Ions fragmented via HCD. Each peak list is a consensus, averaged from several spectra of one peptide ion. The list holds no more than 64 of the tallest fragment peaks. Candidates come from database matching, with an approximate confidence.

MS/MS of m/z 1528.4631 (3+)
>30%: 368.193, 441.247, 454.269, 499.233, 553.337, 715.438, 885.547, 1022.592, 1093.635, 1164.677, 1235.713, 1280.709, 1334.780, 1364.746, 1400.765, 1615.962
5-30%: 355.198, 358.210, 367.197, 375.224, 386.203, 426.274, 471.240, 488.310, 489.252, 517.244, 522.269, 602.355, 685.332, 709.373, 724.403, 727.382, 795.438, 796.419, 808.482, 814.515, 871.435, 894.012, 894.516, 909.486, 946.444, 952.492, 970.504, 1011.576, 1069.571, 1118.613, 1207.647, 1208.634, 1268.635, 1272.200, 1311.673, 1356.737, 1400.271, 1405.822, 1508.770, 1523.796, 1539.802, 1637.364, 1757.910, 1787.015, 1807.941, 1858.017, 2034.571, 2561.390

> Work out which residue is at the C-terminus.
Lysine (K)

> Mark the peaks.
y3 = 375.22; y4 = 488.31; y5 = 602.36; y6 = 715.44; y8 = 885.55; y9 = 1022.59; y10 = 1093.64; y11 = 1164.68; y12 = 1235.71; y13 = 1334.78; y14 = 1405.82; y16 = 1615.96; y16²⁺ = 808.48; y18 = 1787.02; y18²⁺ = 894.01; y23²⁺ = 1118.61; y27²⁺ = 1280.71; y29²⁺ = 1364.75; y30²⁺ = 1400.27; y37²⁺ = 1757.91; b5 = 386.20; b6 = 517.24; b8 = 727.38; b10 = 871.44; b11 = 970.50; b12 = 1069.57; b15 = 1311.67; y27-NH3²⁺ = 1272.20; b5-H2O = 368.19; b6-H2O = 499.23; b8-H2O = 709.37; b11-H2O = 952.49; a5 = 358.21; a6 = 489.25; int PLSG = 355.20; int PLSGV = 454.27; int PLSGVV = 553.34; y18²⁺ 13C = 894.52; y30²⁺ 13C = 1400.77

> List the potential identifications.
* SLAGGMPLSGVVGNANIMDAPAPGGLGGTYAGNPLAVAAAHAVLNIIDK (99%)

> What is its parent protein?
4-aminobutyrate aminotransferase PuuE (puuE, P50457), residues 268 to 316.

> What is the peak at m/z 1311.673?
m/z 1311.673: b15, the first 15 residues (SLAGGMPLSGVVGNA), charge 1+.